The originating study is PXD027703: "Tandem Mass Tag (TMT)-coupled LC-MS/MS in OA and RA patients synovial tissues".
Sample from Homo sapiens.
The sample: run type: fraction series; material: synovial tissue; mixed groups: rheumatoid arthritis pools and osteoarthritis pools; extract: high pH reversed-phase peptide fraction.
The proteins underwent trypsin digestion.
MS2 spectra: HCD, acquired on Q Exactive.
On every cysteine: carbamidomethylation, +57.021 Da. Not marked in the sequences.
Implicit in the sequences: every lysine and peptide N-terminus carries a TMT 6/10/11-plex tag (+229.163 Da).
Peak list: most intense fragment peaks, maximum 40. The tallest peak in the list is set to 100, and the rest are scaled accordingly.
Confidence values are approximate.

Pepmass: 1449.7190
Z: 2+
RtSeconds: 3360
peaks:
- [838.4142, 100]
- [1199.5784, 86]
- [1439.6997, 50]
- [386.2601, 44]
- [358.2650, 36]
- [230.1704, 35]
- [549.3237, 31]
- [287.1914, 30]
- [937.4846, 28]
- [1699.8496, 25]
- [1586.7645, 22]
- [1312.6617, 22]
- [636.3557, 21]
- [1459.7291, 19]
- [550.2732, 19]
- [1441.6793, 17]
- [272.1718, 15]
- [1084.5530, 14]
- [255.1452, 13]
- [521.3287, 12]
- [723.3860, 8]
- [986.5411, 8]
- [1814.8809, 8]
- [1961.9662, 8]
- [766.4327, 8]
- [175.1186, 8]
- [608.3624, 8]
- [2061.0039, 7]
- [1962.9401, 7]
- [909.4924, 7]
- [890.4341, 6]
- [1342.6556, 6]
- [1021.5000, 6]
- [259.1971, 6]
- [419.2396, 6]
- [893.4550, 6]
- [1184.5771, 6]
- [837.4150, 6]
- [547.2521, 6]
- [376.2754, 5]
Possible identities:
1) GVYSSDVFDIFPGTYQTLEMFPR (prob. 99%)
Modified residues: only the fixed ones | Formula: C132[13C]4H197N28[15N]O39S | Matched intensity: 88% | Cleavages seen: 17 of 22 | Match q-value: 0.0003 | Source protein: Ceruloplasmin (CP, P00450) | Residues: 1009-1031 | Protein's organism: Homo sapiens | Order taken from the database: G13-T14, Y15-Q16, T17-M20
Fragment matches: 175.1186 = y1; 272.1718 = y2; 419.2396 = y3; 893.4550 = y7; 1184.5771 = y9; 1342.6556 = y11; 1439.6997 = y12; 1586.7645 = y13; 1699.8496 = y14; 1814.8809 = y15; 2061.0039 = y17; 287.1914 = b1; 386.2601 = b2; 549.3237 = b3; 636.3557 = b4; 723.3860 = b5; 838.4142 = b6; 937.4846 = b7; 1084.5530 = b8; 1199.5784 = b9; 1312.6617 = b10; 1459.7291 = b11; 255.1452 = y2-NH3; 259.1971 = a1; 358.2650 = a2; 521.3287 = a3; 608.3624 = a4; 909.4924 = a7; 547.2521 = int PGTYQ; 230.1704 = tag ion